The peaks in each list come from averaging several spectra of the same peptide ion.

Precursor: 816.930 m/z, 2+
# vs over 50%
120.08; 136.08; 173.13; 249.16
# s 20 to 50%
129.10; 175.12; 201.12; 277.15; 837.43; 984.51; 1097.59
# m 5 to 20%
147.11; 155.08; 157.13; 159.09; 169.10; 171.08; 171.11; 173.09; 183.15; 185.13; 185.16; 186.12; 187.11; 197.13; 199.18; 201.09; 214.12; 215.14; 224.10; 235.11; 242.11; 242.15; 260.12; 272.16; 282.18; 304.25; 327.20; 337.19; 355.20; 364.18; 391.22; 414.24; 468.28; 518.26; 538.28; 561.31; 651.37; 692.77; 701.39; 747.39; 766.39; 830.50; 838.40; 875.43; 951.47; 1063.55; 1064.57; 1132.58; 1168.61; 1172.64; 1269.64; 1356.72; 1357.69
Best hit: YLSTALFADLFT[+14.0157]EK 99%
Chemical formula: C78H117N15O23
Calculated monoisotopic mass: 1631.8447 Da
Matched intensity: 62%
From protein: Cysteine synthase A (cysK, P0ABK5)
Protein positions: 306-319
Peak assignments: 136.08 (imm. Y); 249.16 (a2); 120.08 (imm. F); 173.13 (internal LS-CO); 201.12 (internal LS); 129.10 (y1-H2O); 277.15 (b2); 984.51 (y8); 837.43 (y7); 1097.59 (y9); 242.11 (internal STA-H2O); 1356.72 (y12); 391.22 (y3); 651.37 (y5); 1269.64 (y11); 538.28 (y4); 155.08 (internal TA-H2O); 173.09 (internal TA); 147.11 (y1); 1168.61 (y10); 1357.69 (b12); 185.13 (internal AL); 260.12 (internal STA); 518.26 (b5-H2O); 364.18 (b3); 157.13 (internal AL-CO); 766.39 (y6)

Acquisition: Biological source: Escherichia coli. Fragmentation = HCD.